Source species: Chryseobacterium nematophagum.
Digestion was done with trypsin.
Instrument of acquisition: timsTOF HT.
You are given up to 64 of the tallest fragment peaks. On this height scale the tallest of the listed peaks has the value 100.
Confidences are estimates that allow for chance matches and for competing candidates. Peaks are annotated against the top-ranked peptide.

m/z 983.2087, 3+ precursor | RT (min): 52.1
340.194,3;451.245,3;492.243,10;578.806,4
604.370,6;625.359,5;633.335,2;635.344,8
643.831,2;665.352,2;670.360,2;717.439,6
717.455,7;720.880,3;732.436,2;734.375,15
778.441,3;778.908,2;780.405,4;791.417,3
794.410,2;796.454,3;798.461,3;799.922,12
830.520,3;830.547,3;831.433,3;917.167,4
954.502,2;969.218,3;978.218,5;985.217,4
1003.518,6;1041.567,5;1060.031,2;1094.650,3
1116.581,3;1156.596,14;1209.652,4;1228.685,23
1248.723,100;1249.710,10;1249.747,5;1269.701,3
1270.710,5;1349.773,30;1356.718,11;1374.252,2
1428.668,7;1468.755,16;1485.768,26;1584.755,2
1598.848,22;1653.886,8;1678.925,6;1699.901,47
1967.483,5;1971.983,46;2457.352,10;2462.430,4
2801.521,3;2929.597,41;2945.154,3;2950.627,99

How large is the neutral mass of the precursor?
A neutral mass of 2946.604 Da follows from (m/z − 1.00728) × 3.

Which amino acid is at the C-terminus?
Lysine, written K.

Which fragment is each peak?
604.370 = y5; 717.455 = y6 +L; 830.547 = y7 +I; 1094.650 = y9 +TY; 1248.723 = y11 +PG; 1349.773 = y12 +T; 796.454 = y14²⁺ +EL; 1678.925 = y15 +S; 1228.685 = y22²⁺; 1374.252 = y24²⁺ +YQ; 492.243 = b4; 831.433 = b7 +PNK; 1041.567 = b9 +PI; 1156.596 = b10 +D; 578.806 = b10²⁺; 1269.701 = b11 +I; 635.344 = b11²⁺; 1356.718 = b12 +S; 1485.768 = b13 +E; 1598.848 = b14 +L; 799.922 = b14²⁺; 1699.901 = b15 +T; 2801.521 = b25; 670.360 = b12-NH3²⁺; 1468.755 = b13-NH3; 734.375 = b13-H2O²⁺; 791.417 = b14-NH3²⁺; 1270.710 = b23-H2O²⁺

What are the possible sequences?
SIYQPNKPIDISELTPGTYILTIKDK - 99%